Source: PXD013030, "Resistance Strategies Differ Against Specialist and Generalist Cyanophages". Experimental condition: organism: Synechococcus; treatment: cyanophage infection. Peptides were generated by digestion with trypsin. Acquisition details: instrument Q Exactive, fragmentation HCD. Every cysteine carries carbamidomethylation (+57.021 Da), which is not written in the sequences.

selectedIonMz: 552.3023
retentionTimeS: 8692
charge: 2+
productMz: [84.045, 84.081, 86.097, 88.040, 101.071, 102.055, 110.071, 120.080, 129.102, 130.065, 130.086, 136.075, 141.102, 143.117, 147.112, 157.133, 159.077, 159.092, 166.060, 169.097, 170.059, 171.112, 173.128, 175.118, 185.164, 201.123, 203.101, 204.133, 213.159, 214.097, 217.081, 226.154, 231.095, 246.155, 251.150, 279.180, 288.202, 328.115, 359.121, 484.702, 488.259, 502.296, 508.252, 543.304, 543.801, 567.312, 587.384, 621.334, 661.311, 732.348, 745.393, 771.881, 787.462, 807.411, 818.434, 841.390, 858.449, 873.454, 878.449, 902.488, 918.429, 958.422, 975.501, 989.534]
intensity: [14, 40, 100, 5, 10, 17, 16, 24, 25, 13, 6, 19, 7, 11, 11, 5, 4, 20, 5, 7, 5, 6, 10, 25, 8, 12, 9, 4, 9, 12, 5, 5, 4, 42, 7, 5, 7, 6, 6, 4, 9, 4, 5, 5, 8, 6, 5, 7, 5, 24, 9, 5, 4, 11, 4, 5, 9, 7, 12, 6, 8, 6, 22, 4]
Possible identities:
- KPAWLFDAR: very strong, 99%
Molecular formula: C53H78N14O12
Calculated monoisotopic mass: 1102.5924 Da
Precursor mass error: -2.1 ppm
Explained intensity: 48%
Backbone bonds with an ion: 7 of 8
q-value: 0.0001
Stretches of unproven order: F6-D7
Identified fragments: [(86.097, "immonium L/I"), (246.155, "y_2"), (84.081, "immonium K-NH3"), (175.118, "y_1"), (120.080, "immonium F"), (975.501, "y_8"), (159.092, "immonium W"), (878.449, "y_7"), (807.411, "y_6"), (858.449, "b_7"), (488.259, "y_8 2+"), (141.102, "int(PA-CO)"), (169.097, "int(PA)"), (621.334, "y_5"), (226.154, "b_2"), (508.252, "y_4"), (88.040, "immonium D"), (279.180, "b_3-H2O")]